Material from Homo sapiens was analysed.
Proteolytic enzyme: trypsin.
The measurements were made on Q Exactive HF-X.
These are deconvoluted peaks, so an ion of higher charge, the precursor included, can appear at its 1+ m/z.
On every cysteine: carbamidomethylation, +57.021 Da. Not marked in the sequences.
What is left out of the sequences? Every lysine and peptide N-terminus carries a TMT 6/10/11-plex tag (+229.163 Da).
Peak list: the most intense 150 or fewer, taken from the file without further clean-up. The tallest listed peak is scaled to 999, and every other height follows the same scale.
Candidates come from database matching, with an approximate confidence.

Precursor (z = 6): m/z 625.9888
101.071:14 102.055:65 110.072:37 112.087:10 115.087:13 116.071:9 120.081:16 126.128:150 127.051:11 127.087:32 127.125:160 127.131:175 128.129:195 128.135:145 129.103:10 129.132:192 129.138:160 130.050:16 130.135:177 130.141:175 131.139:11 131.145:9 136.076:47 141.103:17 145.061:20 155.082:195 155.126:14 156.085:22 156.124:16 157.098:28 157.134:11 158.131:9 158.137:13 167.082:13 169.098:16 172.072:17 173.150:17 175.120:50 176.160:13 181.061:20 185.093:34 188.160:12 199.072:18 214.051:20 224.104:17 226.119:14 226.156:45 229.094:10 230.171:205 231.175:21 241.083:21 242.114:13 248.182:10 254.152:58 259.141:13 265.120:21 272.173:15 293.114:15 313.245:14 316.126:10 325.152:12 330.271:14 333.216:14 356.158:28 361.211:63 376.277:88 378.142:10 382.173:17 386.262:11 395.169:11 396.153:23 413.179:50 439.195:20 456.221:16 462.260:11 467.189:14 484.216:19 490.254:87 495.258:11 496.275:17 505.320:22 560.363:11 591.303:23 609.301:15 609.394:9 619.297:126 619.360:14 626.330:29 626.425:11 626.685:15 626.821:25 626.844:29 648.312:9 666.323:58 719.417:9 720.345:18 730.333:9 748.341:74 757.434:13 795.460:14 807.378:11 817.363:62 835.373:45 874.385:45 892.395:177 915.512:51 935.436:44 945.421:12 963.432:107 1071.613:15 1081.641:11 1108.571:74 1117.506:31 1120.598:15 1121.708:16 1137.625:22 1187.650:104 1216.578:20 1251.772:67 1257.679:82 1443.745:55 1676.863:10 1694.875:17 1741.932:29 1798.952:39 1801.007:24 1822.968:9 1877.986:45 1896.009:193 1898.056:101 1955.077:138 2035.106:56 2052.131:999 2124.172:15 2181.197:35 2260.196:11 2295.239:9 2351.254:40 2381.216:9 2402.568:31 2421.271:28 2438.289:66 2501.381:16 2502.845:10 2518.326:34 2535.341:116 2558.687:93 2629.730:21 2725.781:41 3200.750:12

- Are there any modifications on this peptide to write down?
  No, none to report.

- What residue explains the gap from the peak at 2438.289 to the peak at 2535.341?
  Taking the difference yields 97.052, in agreement with proline (P), residue mass 97.053.

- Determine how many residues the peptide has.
  It has 31 residues.

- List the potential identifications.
  1) MEEESGAPGVPSGNGAPGPKGEGERPAQNEK [secure]

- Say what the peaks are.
  2052.13 y15
230.17 whole tag
155.08 internal PG
128.13 reporter ion
129.13 reporter ion
130.14 reporter ion
892.40 b6
130.14 reporter ion
127.13 reporter ion
129.14 reporter ion
127.13 reporter ion
126.13 reporter ion
128.14 reporter ion
1955.08 y14
619.30 b3
2535.34 y21
963.43 b7
1898.06 y13
376.28 y1
490.25 b2
1257.68 y9
748.34 b4
2438.29 y20
102.06 immonium E
361.21 b1
817.36 b5-H2O
254.15 internal PGV
2035.11 y15-NH3
1443.75 y11
915.51 y6
413.18 internal PSGNG
835.37 b5
874.39 b6-H2O
935.44 a7
2351.25 y19
185.09 internal PS
2518.33 y21-NH3
127.09 internal PG-CO
1117.51 b9
356.16 internal PSGN
2421.27 y20-NH3
157.10 internal GV
1801.01 y12
591.30 a3
505.32 y2
156.09 internal PG isotope
231.18 whole tag isotope
1216.58 b10
145.06 internal SG
484.22 internal PSGNGA
720.35 a4
141.10 internal AP-CO
172.07 internal GN
224.10 internal PSG-H2O
169.10 internal AP
1071.61 y7
619.36 y3
333.22 a1
226.12 internal GAP
795.46 internal PGPKGE
101.07 immonium Q
167.08 internal PS-H2O
242.11 internal PSG
945.42 b7-H2O
495.26 internal PGVPSG
807.38 a5
462.26 a2
127.05 internal SG-H2O
131.14 reporter ion
129.10 internal GV-CO
112.09 immonium R-NH3
229.09 internal GNG
316.13 internal SGNG
609.39 internal PGPK
730.33 b4-H2O
131.15 reporter ion

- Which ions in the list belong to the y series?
  y1, y2, y3, y6, y7, y9, y11, y12, y13, y14, y15, y19, y20 and y21.

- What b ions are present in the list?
  b1, b2, b3, b4, b5, b6, b7, b9 and b10.

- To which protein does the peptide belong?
  Heterogeneous nuclear ribonucleoprotein M (HNRNPM, P52272), residues 18 to 48.

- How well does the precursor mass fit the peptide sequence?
  m/z (calc) = 625.9887; error = +0.1 ppm.